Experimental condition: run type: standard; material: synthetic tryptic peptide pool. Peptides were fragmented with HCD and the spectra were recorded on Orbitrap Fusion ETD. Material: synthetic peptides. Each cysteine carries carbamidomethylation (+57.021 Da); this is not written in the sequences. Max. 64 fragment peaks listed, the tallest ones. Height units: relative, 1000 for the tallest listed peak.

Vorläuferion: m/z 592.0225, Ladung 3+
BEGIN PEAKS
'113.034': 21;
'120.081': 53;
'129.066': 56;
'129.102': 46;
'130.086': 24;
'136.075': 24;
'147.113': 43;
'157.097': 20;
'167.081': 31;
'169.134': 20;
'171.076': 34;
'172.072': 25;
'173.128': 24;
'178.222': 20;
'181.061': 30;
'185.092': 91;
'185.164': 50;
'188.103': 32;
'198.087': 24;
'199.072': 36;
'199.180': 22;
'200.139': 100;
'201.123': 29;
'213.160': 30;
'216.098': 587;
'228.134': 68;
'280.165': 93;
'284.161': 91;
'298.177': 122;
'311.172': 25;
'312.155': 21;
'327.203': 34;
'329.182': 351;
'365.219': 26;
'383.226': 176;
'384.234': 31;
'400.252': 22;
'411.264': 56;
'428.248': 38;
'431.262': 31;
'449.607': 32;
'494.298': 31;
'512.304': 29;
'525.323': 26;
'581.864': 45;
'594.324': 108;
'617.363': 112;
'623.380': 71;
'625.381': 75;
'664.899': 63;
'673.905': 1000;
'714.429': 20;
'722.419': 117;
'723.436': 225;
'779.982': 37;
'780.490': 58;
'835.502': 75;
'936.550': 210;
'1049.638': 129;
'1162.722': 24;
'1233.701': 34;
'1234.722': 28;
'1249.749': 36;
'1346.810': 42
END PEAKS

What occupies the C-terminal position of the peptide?
Lysine, symbol K.

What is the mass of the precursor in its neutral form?
The m/z less the proton mass (1.00728), all multiplied by 3, is 1773.046 Da.

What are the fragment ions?
147.113 -> y1 +K, 431.262 -> y4 +GNL, 594.324 -> y5 +Y, 722.419 -> y6 +K, 835.502 -> y7 +L, 936.550 -> y8 +T, 1049.638 -> y9 +I, 1162.722 -> y10 +I, 581.864 -> y10²⁺, 1249.749 -> y11 +S, 625.381 -> y11²⁺, 1346.810 -> y12 +P, 673.905 -> y12²⁺, 525.323 -> y14³⁺ +IN, 201.123 -> b2 +VT, 428.248 -> b4 +IN, 129.102 -> y1-H2O, 130.086 -> y1-NH3, 664.899 -> y12-H2O²⁺, 173.128 -> a2, 400.252 -> a4, 157.097 -> internal PS-CO, 167.081 -> internal PS-H2O, 172.072 -> internal GN, 185.092 -> internal PS, 200.139 -> internal IN-CO, 228.134 -> internal IN, 280.165 -> internal PSI-H2O, 298.177 -> internal PSI, 311.172 -> internal TIN-H2O, 329.182 -> internal TIN, 411.264 -> internal PSII, 512.304 -> internal PSIIT, 136.075 -> imm Y

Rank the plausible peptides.
1. VTINPSIITLKYGNLK, near certain